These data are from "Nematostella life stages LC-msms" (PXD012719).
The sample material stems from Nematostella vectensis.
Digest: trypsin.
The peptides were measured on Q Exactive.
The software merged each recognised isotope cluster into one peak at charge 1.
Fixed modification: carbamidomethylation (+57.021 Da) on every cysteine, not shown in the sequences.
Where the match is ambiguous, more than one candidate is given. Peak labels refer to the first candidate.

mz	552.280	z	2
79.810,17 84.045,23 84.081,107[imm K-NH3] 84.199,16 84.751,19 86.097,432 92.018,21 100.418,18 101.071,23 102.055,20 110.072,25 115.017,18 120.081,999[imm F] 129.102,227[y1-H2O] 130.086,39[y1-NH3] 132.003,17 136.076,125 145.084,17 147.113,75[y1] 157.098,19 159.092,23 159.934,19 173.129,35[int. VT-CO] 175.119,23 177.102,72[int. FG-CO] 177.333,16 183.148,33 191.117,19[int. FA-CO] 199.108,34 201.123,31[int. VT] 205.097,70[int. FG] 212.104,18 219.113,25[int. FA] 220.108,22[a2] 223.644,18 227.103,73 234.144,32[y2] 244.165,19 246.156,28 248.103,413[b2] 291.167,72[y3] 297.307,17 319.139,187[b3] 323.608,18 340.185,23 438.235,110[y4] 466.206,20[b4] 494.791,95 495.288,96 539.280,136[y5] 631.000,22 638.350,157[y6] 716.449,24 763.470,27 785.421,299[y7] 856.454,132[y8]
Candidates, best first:
- (carb)-GFAFVTFGSK (confidence 85%)
- none of these (confidence 15%)
PTMs: carbamylation on the N-terminus
Calculated mass: 1102.5447 Da
Matched intensity: 70%
Source protein: Serine/arginine-rich splicing factor 2 (NEMVEDRAFT_v1g172093, A7SMB0)
Location: 46-55
Precursor neutral mass: 1102.545 Da